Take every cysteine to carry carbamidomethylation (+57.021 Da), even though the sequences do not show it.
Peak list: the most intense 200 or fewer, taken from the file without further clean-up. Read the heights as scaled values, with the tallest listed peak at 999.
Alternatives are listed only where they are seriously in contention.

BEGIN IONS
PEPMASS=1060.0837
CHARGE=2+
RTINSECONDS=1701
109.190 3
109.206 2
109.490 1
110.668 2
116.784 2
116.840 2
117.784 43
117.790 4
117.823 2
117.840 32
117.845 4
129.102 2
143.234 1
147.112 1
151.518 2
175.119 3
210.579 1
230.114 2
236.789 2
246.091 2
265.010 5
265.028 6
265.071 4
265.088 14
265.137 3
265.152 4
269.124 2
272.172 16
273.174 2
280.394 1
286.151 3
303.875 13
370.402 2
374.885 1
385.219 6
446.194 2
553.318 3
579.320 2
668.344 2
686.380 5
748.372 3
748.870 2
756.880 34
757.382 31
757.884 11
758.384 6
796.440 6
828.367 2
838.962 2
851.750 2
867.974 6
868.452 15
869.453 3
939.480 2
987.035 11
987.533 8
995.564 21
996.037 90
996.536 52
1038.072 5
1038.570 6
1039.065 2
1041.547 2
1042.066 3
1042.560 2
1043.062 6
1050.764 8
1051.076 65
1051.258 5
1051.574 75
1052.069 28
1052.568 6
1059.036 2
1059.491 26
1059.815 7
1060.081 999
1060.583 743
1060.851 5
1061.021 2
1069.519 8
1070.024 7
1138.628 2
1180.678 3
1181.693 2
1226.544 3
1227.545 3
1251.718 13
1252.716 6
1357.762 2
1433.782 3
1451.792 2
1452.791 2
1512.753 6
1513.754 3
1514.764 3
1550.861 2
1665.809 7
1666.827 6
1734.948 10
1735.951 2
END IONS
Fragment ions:
| m/z | ion |
|---|---|
| 147.112 | y1 |
| 686.380 | y8 |
| 1180.678 | y12 |
| 1251.718 | y13 |
| 1451.792 | y15 |
| 1550.861 | y16 |
| 1734.948 | y18 |
| 867.974 | y18^2 |
| 995.564 | y20^2 |
| 286.151 | b2 |
| 385.219 | b3 |
| 868.452 | b8 |
| 939.480 | b9 |
| 1433.782 | b13 |
| 987.035 | b20^2 |
| 129.102 | y1-18 |
| 269.124 | b2-17 |
| 1051.076 | parent-18^2 |
| 1060.081 | parent^2 |
| 230.114 | internal AGT |
| 869.453 | b8 isotope |
| 987.533 | b20^2 isotope |
| 1051.574 | parent-18^2 isotope |
| 1052.069 | parent-18^2 2nd isotope |
| 1052.568 | parent-18^2 3rd isotope |
| 1060.583 | parent^2 isotope |
| 1252.716 | y13 isotope |
| 1452.791 | y15 isotope |
| 1735.951 | y18 isotope |
Hits:
  ERVPSVAEAPQLRPAGTAAAK	0.90
Modified residues: none | Molecular formula: C91H155N29O29 | Calculated mass: 2118.1546 Da | Precursor error: -0.8 ppm | Explained intensity: 79% | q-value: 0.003 | Protein: KN motif and ankyrin repeat domain-containing protein 2 (KANK2, Q63ZY3) | Measured neutral mass: 2118.153 Da

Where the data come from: Source organism: Homo sapiens. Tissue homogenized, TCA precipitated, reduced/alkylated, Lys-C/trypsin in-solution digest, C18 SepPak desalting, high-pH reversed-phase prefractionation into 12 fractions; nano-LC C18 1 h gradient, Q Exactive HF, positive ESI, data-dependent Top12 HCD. The sample: material: right atrium biopsy; clinical group: mitral valve regurgitation; fraction: 1. Enzyme: trypsin. MS/MS fragmentation: HCD.